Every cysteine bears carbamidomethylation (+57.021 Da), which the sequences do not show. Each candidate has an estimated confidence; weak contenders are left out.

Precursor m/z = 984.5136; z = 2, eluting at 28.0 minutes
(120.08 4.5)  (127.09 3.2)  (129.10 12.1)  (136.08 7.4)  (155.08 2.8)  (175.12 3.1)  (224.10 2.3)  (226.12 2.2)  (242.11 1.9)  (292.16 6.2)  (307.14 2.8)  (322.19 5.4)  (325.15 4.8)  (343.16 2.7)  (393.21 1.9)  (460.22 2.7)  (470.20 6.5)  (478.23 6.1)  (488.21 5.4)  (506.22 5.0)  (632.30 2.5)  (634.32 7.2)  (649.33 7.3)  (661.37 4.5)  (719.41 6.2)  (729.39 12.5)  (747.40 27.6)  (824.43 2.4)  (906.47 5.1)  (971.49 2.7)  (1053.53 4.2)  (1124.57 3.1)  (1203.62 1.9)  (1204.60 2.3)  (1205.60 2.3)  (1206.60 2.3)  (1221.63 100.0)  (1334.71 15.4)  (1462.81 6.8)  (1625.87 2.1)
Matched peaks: 1221.63 -> y11, 747.40 -> b7, 1334.71 -> y12, 729.39 -> b7-H2O, 136.08 -> immonium Y, 649.33 -> y5, 634.32 -> b6, 1462.81 -> y13, 292.16 -> internal YK, 719.41 -> a7, 478.23 -> a5, 322.19 -> y2, 488.21 -> b5-H2O, 906.47 -> y8, 506.22 -> b5, 325.15 -> b4-H2O, 120.08 -> immonium F, 1053.53 -> y9, 127.09 -> a2, 1124.57 -> y10, 175.12 -> y1, 155.08 -> b2, 343.16 -> b4, 460.22 -> internal PAFGS, 632.30 -> y5-NH3, 1206.60 -> y11-NH3 13C2, 1205.60 -> y11-NH3 13C, 224.10 -> b3-H2O, 1204.60 -> y11-NH3, 1625.87 -> y14, 1203.62 -> y11-H2O, 242.11 -> b3, 393.21 -> internal TYK
Peptide matches:
1) GPSTYKIPAFGSIPTEFR 99%
Modifications: none
Formula: C92H138N22O26
Mass error: -1.3 ppm
Bonds covered: 12 of 17
Order not shown by the fragments: G1-P2, G11-I13, P14-E16

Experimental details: The protein sample was treated with trypsin for digestion. The mass spectrometer was Orbitrap Exploris 480.